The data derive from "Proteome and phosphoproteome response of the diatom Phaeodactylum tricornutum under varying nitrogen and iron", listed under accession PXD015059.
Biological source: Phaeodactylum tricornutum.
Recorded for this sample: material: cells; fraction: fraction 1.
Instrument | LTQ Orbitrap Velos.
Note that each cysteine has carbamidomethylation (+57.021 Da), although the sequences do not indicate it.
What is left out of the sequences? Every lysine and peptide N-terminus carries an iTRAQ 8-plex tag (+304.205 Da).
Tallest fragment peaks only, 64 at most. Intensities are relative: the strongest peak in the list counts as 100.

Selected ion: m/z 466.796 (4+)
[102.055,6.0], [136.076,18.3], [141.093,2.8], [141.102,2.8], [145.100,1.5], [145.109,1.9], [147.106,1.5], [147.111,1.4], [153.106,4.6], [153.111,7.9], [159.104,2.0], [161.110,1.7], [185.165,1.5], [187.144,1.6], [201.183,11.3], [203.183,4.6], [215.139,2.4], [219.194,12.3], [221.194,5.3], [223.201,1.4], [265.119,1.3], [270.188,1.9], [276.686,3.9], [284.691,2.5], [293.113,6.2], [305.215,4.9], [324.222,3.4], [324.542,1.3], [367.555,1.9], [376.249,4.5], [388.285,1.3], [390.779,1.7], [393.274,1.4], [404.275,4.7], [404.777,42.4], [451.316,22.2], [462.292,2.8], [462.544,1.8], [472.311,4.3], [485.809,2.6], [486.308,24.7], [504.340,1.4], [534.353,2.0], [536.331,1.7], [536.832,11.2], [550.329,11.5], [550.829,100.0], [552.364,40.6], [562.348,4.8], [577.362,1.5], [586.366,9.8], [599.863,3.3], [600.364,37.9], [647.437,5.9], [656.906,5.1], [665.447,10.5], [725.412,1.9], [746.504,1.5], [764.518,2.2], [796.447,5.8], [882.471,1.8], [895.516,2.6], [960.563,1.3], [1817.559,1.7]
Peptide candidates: {"AKYEVLTK": 0.99}
Mods: only the fixed ones
Molecular formula: C65[13C]21H146N19[15N]3O22
Monoisotopic mass: 1863.1598 Da
Intensity explained: 71%
Backbone bonds with an ion: 7 of 7
Fragment ions: 102.055 immonium E, 136.076 immonium Y, 187.144 LT-CO internal, 215.139 LT internal, 265.119 YE-CO internal, 276.686 y2++, 293.113 YE internal, 305.215 whole tag, 324.222 y3-H2O++, 376.249 b1+, 404.777 b2++, 451.316 y1+, 462.292 p-H2O++++, 462.544 p-NH3++++, 486.308 b3++, 534.353 y2-H2O+, 550.829 b4++, 552.364 y2+, 600.364 b5++, 647.437 y3-H2O+, 656.906 b6++, 665.447 y3+, 725.412 KYE internal, 746.504 y4-H2O+, 764.518 y4+